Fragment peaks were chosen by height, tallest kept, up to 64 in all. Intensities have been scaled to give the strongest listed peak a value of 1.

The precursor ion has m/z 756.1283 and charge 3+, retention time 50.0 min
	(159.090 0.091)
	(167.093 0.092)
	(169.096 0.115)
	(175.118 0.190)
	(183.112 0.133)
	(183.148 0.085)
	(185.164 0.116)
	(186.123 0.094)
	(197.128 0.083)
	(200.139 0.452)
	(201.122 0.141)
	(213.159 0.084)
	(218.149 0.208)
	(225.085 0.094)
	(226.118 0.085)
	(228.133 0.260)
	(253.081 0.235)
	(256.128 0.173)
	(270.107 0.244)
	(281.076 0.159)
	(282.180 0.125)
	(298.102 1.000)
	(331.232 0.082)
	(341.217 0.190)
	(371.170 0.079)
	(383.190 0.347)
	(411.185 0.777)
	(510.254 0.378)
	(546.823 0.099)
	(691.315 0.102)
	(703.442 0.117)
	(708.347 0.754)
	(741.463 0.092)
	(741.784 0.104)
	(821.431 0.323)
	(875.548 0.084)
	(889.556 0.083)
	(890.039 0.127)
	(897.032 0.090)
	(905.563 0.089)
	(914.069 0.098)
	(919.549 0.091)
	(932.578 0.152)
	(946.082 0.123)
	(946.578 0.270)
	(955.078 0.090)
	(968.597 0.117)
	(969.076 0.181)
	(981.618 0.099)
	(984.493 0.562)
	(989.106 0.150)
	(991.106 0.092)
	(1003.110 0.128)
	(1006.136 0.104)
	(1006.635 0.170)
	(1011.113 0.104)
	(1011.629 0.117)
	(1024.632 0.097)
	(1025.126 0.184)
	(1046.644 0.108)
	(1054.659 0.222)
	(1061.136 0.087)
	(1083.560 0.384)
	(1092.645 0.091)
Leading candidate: [+57.0215]-TPALIALRYQLQRGVVVLAK
Conf.: 30%
Also possible: none
Precursor neutral mass: 2265.363 Da
Peak annotations:
- y2+, 218.15
- y3+, 331.23
- y16++, 914.07
- y18++, 1006.14
- y19++, 1054.66
- y19+++, 703.44
- b2+, 256.13
- b17++, 968.60
- b18++, 1025.13
- y2-H2O+, 200.14
- y2-NH3+, 201.12
- y16-NH3++, 905.56
- b8-H2O+, 875.55
- a2+, 228.13
- y18++ isotope, 1006.64

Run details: The protein sample was treated with trypsin for digestion. Tandem mass spectra were obtained by HCD.